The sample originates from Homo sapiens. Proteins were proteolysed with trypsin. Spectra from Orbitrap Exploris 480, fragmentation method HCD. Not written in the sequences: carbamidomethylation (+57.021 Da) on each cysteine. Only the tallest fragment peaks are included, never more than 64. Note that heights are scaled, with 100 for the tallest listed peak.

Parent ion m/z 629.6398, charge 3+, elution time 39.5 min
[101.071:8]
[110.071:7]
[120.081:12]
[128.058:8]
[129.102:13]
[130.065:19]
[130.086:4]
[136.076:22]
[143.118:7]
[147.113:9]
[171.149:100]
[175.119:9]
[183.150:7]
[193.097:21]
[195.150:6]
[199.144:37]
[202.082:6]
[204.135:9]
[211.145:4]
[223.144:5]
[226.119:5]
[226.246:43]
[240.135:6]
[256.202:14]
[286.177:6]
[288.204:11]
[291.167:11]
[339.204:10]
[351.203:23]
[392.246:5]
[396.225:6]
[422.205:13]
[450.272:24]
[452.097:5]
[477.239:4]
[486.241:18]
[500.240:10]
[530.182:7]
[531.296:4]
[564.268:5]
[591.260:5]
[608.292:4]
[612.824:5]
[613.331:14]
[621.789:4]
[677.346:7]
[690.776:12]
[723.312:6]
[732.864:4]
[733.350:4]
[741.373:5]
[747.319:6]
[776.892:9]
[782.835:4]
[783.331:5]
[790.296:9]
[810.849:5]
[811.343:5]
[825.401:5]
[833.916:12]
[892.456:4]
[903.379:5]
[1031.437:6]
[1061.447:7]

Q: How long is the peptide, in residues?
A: Residue count: 15.

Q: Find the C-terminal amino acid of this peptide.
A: R, that is, arginine.

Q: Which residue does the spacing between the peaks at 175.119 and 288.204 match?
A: The step is 113.085; leucine or isoleucine (L/I) has residue mass 113.084 and matches it.

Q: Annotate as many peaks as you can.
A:
  175.12 y1 +R
  288.20 y2 +L
  392.25 y6²⁺
  531.30 y8²⁺ +YD
  612.82 y9²⁺ +Y
  677.35 y10²⁺ +E
  741.37 y11²⁺ +Q
  776.89 y12²⁺ +A
  833.92 y13²⁺ +N
  732.86 y11-NH3²⁺
  825.40 y13-NH3²⁺
  193.10 a2
  101.07 immonium Q
  136.08 immonium Y

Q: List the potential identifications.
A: GYNAQEYYDRIPELR
Certainty: 99%
Competing matches: none

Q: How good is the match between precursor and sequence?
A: We calculate m/z 629.6392, so the error is +0.9 ppm.

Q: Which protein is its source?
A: Glycogen phosphorylase, muscle form (PYGM, P11217), residues 726 to 740 (not unique: other genes encoding it, 1).